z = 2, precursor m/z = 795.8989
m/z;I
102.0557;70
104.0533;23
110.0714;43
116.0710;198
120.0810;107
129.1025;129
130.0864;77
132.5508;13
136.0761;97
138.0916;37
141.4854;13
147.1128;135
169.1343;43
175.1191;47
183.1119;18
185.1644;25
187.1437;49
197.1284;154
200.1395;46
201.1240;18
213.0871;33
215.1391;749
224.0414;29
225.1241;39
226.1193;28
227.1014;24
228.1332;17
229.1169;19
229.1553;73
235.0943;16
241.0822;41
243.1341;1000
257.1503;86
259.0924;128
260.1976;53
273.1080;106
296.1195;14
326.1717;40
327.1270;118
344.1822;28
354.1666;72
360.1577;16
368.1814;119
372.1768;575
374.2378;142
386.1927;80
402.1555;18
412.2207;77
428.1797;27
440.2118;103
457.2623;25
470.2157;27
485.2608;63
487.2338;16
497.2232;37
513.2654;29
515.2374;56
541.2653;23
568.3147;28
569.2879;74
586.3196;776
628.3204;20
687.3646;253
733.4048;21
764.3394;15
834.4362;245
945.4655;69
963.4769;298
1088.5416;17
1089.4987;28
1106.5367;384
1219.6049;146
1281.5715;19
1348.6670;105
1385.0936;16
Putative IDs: {"LEELE(me)EFTPDNIK": "very likely, 90%"}
Molecular formula: C71H111N15O26; Monoisotopic mass: 1589.7825 Da; Intensity explained: 80%; Backbone bonds with an ion: 10 of 12; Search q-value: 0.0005; Source protein: Glutamate--tRNA ligase (gltX, P22250); Taxon: Bacillus subtilis; Measured neutral mass: 1589.783 Da; Residues whose order the peaks leave open: L1-E2, P9-D10
Fragment matches:
* 102.06 = immonium E
* 120.08 = immonium F
* 129.10 = y1-H2O+
* 130.09 = y1-NH3+
* 147.11 = y1+
* 200.14 = internal NI-CO
* 213.09 = internal PD
* 215.14 = a2+
* 225.12 = b2-H2O+
* 228.13 = internal NI
* 229.16 = internal LE(me)-CO
* 241.08 = internal EE-H2O
* 243.13 = b2+
* 257.15 = internal LE(me)
* 259.09 = internal EE
* 260.20 = y2+
* 273.11 = internal E(me)E
* 354.17 = b3-H2O+
* 368.18 = internal ELE(me)-H2O
* 372.18 = b3+
* 374.24 = y3+
* 386.19 = internal ELE(me)
* 428.18 = internal TPDN
* 440.21 = internal PDNI
* 457.26 = a4+
* 485.26 = b4+
* 515.24 = internal EELE(me)
* 568.31 = y5-H2O+
* 569.29 = y5-NH3+
* 586.32 = y5+
* 628.32 = b5+
* 687.36 = y6+
* 834.44 = y7+
* 945.47 = y8-H2O+
* 963.48 = y8+
* 1089.50 = y9-NH3+
* 1106.54 = y9+
* 1348.67 = y11+

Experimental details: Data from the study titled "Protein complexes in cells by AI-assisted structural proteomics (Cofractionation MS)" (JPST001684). The sample derives from Bacillus subtilis subsp. subtilis str. 168. Sample details: strain: 168. Proteins were subjected to digestion with trypsin. Spectrometer: Q Exactive.